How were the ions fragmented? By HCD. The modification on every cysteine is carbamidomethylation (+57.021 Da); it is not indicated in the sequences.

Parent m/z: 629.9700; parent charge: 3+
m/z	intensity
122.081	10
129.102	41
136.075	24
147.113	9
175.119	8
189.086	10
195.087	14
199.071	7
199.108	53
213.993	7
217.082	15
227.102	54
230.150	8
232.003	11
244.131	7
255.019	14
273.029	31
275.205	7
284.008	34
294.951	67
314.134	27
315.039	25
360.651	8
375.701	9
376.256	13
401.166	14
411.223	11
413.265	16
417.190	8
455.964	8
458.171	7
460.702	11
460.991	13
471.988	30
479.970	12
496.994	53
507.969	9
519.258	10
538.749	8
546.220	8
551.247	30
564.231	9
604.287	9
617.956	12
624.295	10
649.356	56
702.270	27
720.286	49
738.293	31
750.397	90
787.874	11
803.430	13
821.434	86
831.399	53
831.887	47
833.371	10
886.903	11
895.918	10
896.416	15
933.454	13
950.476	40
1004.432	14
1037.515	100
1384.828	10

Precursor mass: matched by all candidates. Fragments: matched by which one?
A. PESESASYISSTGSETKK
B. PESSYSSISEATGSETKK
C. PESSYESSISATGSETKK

B
Series b and y, matched ions: 11 for A, 19 for B and 15 for C.

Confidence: 90%
Annotation:
147.11 → y1
275.21 → y2
376.26 → y3
649.36 → y6
750.40 → y7
375.70 → y7^2+
821.43 → y8
411.22 → y8^2+
950.48 → y9
1037.52 → y10
519.26 → y10^2+
787.87 → y15^2+
831.40 → y16^2+
895.92 → y17^2+
227.10 → b2
314.13 → b3
401.17 → b4
564.23 → b5
738.29 → b7
129.10 → y1-H2O
803.43 → y8-H2O
933.45 → y9-NH3
886.90 → y17-H2O^2+
546.22 → b5-H2O
720.29 → b7-H2O
833.37 → b8-H2O
199.11 → a2
624.30 → prec-NH3^3+
189.09 → int(ES-CO)
199.07 → int(ES-H2O)
217.08 → int(ES)
230.15 → int(TK)
136.08 → imm(Y)
896.42 → y17^2+ 13C